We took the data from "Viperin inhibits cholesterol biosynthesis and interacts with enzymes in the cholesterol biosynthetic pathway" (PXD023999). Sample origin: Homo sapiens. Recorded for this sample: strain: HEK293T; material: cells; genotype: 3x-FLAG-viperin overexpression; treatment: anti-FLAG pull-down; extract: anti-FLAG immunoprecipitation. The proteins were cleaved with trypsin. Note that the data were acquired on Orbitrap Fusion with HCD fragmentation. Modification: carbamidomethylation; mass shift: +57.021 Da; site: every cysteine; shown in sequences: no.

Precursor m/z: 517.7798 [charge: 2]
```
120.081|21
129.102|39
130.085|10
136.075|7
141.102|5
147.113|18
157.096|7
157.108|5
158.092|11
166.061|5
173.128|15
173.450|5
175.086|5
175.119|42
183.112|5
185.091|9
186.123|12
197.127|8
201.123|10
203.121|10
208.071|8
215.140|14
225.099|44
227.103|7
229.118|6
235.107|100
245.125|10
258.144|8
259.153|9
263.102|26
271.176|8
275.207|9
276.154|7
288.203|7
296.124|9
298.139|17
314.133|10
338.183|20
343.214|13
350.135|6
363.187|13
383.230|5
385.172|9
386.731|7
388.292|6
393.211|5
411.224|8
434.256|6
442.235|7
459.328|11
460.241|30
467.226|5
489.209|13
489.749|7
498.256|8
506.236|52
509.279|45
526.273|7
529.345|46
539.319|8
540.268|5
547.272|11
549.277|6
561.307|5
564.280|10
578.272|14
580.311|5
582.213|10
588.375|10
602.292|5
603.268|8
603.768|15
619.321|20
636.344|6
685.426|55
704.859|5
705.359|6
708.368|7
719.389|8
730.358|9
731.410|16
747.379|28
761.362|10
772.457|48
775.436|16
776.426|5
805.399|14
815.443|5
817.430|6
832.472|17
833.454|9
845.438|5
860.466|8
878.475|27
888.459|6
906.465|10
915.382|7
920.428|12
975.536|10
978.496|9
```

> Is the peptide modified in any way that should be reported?
None.

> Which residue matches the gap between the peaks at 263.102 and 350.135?
It works out to 87.033, which fits serine (S) (residue mass 87.032).

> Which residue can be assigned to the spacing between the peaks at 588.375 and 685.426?
The distance between the peaks is 97.051, which fits the residue mass of proline (P), 97.053.

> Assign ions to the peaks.
120.081 [immonium F], 129.102 [y1-H2O], 130.085 [y1-NH3], 147.113 [y1], 235.107 [a2], 263.102 [b2], 275.207 [y2], 296.124 [SPE-H2O internal], 298.139 [PEA internal], 314.133 [SPE internal], 343.214 [y6++], 350.135 [b3], 385.172 [SPEA internal], 386.731 [y7++], 388.292 [y3], 411.224 [PEAL internal], 459.328 [y4], 539.319 [PEALK internal], 588.375 [y5], 685.426 [y6], 772.457 [y7], 888.459 [b8]

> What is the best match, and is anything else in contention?
DFSPEALKK, confident
Probable co-eluting peptide: RFSDIQIR/2 at m/z 517.79, with 175.119 [y1], 288.203 [y2], 506.236 [b4], 529.345 [y4], 619.321 [b5], 731.410 [y6], 747.379 [b6], 860.466 [b7], 878.475 [y7]